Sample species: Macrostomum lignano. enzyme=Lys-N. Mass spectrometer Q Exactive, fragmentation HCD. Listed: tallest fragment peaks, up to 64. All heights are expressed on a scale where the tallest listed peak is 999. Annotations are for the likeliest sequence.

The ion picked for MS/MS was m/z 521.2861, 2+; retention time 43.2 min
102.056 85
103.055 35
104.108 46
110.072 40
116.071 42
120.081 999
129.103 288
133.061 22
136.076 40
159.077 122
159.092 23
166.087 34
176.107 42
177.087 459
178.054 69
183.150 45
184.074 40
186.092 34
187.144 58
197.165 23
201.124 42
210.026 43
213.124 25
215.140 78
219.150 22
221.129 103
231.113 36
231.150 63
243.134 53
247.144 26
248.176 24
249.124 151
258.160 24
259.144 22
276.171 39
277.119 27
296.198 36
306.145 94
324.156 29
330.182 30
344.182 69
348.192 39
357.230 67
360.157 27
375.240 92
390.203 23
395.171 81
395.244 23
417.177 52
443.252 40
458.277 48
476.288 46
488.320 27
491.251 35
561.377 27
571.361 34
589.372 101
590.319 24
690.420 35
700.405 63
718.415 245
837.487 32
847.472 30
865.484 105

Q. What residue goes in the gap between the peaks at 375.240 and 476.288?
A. It works out to 101.048, which fits threonine (T) (residue mass 101.048).

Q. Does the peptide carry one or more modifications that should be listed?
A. Nope.

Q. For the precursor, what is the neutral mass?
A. Neutral mass = 2 × (m/z − 1.00728) = 1040.558 Da.

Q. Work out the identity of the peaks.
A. E immonium (102.056) | F immonium (120.081) | y(2)-H2O (159.077) | y(2) (177.087) | TL-CO internal (187.144) | VT internal (201.124) | TL internal (215.140) | FV-CO internal (219.150) | FT-CO internal (221.129) | FT-H2O internal (231.113) | LE internal (243.134) | FV internal (247.144) | a(2) (248.176) | FT internal (249.124) | b(2)-H2O (258.160) | b(2)-NH3 (259.144) | b(2) (276.171) | EF internal (277.119) | y(3)-H2O (306.145) | y(3) (324.156) | FVT-H2O internal (330.182) | TLE internal (344.182) | FVT internal (348.192) | b(3)-H2O (357.230) | b(3) (375.240) | LEF internal (390.203) | VTLE internal (443.252) | b(4)-H2O (458.277) | b(4) (476.288) | TLEF internal (491.251) | a(5) (561.377) | b(5)-H2O (571.361) | b(5) (589.372) | a(6) (690.420) | b(6)-H2O (700.405) | b(6) (718.415) | a(7) (837.487) | b(7)-H2O (847.472) | b(7) (865.484)

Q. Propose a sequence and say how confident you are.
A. {"KFVTLEFTG": 0.99}

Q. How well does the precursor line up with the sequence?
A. The error is +3.3 ppm relative to the theoretical m/z of 521.2844.

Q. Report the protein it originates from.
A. IF rod domain-containing protein (BOX15_Mlig002432g2, A0A267DRI3), residues 542 to 550 (other genes whose proteins hold it: 8).

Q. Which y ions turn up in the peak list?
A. y2 and y3.

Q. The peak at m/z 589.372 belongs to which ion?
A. The peak at m/z 589.372 belongs to b(5), i.e. the first 5 residues (KFVTL), charge 1+.